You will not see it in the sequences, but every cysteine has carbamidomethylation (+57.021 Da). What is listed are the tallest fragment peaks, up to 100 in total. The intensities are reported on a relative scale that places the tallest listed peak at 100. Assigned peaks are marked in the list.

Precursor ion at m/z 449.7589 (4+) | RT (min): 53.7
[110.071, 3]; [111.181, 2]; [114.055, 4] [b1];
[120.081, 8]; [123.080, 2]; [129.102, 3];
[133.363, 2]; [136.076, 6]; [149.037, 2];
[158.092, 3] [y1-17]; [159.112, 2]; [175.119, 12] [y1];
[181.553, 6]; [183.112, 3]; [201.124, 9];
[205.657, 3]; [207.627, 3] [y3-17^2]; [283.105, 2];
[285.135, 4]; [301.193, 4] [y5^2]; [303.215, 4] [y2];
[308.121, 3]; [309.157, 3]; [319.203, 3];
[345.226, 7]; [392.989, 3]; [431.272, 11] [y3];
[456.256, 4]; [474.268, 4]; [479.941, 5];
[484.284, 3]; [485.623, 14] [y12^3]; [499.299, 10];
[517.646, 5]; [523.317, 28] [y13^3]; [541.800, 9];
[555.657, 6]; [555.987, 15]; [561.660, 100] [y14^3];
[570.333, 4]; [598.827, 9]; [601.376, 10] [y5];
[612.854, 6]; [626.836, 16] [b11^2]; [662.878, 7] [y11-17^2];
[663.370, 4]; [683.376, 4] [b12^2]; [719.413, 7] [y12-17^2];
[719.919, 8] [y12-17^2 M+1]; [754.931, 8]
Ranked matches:
* (ac)-ADIIARLREDGIQKR (0.99)
Modifications: acetylation on the N-terminus
Theoretical neutral mass: 1795.0064 Da
Matched intensity: 59%
Bond coverage: 8 of 14
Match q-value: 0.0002
From protein: AH receptor-interacting protein (AIP, O00170)
Protein positions: 2-16
Protein's organism: Homo sapiens
Order not shown by the fragments: I4-D10

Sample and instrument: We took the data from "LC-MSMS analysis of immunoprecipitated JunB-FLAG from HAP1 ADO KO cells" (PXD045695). Sampled organism(s): Homo sapiens. Experimental condition: strain: HAP1; material: cells; genotype: ADO knockout, transfected with JUNB-FLAG plasmid; health: chronic myelogenous leukemia derived cell line; treatment: non-targeting control siRNA; dose: 25 nM siRNA; medium: IMDM; extract: JUNB-FLAG immunoprecipitation (Flag-Trap), Arg-C digest. Mass spectrometer Orbitrap Eclipse, fragmentation HCD.